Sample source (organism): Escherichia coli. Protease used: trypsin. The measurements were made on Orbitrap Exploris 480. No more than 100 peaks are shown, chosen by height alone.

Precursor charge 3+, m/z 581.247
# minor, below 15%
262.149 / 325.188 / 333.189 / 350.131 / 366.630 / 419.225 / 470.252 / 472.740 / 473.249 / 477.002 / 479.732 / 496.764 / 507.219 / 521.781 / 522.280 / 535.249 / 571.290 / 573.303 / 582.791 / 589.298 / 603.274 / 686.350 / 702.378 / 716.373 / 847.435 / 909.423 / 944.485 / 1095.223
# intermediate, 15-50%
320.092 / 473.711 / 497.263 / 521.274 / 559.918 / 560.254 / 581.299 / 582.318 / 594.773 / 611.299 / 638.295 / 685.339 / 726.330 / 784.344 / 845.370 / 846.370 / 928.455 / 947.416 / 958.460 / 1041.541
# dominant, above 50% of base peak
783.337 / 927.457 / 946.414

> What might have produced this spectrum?
- M[Oxidation]GDFSTELC[Carbamidomethyl]GGTHASR (0.99)

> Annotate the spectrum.
262.149 is y2, 320.092 is b3, 333.189 is y3, 470.252 is y4, 479.732 is y9++, 535.249 is y10-H2O++, 559.918 is p-CH4SO+++, 560.254 is p-CH4SO+++ iso1, 571.290 is y5, 594.773 is y11++, 611.299 is y6-NH3, 638.295 is y12++, 685.339 is y7, 845.370 is y8, 846.370 is y8 iso1, 958.460 is y9

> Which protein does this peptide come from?
Alanine--tRNA ligase (alaS, Q8X3W8), residues 658 to 673.

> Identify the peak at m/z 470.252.
At m/z 470.252 the ion is y4, which denotes the last 4 residues (HASR), charge 1+.